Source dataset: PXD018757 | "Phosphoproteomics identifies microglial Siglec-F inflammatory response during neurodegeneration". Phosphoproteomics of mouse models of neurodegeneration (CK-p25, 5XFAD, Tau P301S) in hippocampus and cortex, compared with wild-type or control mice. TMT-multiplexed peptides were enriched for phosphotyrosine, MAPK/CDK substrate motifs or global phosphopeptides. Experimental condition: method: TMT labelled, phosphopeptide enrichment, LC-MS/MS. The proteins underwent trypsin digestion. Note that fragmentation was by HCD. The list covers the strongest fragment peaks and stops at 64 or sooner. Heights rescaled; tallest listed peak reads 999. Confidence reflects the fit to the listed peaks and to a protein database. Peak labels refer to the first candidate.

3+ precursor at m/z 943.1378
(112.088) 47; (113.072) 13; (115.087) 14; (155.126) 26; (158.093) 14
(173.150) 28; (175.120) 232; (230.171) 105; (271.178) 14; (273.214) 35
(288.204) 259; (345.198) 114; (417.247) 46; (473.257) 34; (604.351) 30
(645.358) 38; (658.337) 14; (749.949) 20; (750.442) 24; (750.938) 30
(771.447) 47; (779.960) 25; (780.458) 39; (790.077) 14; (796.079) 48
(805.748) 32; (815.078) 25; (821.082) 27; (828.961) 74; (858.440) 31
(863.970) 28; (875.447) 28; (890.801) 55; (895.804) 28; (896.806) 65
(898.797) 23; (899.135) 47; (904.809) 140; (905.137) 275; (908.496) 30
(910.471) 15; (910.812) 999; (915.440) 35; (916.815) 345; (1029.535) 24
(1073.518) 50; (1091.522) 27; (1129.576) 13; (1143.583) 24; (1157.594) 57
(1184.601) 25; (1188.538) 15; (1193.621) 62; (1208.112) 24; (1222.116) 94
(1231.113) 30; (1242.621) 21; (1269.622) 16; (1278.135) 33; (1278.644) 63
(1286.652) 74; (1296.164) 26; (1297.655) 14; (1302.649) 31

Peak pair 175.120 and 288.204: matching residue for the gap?
The gap equals 113.084 and corresponds to leucine or isoleucine (L/I), which has a residue mass of 113.084.

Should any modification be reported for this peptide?
Yes, list a TMT 6/10/11-plex tag on the N-terminus, a TMT 6/10/11-plex tag on K8 and phosphorylation on S11.

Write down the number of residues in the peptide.
Peptide length = 19 residues.

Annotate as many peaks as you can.
175.120	y1 +R
288.204	y2 +L
417.247	y3 +E
645.358	y5 +VE
875.447	y7 +TE
345.198	b1 +[+229.1629]-D
473.257	b2 +Q
658.337	b4 +QG
915.440	b6 +QE
771.447	b9^2+ +LK[+229.1629]R
828.961	b10^2+ +D
158.093	y1-NH3
271.178	y2-NH3
1073.518	y9-H3PO4
1188.538	y10-H3PO4
910.471	p-H3PO4^3+
112.088	Imm-R-NH3
230.171	whole tag

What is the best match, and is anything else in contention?
[+229.1629]-DQQGQELK[+229.1629]RDS[+79.9663]ETEVEELR (very likely, 90%) / [+229.1629]-DQQGQELK[+229.1629]RDSET[+79.9663]EVEELR (long shot, 5%)
The fragments leave the site open.

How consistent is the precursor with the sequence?
Theoretical m/z 943.1340; mass error +4.0 ppm.

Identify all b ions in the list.
b1, b2, b4, b6, b9 and b10.

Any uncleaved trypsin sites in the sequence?
2, namely after K8 and R9.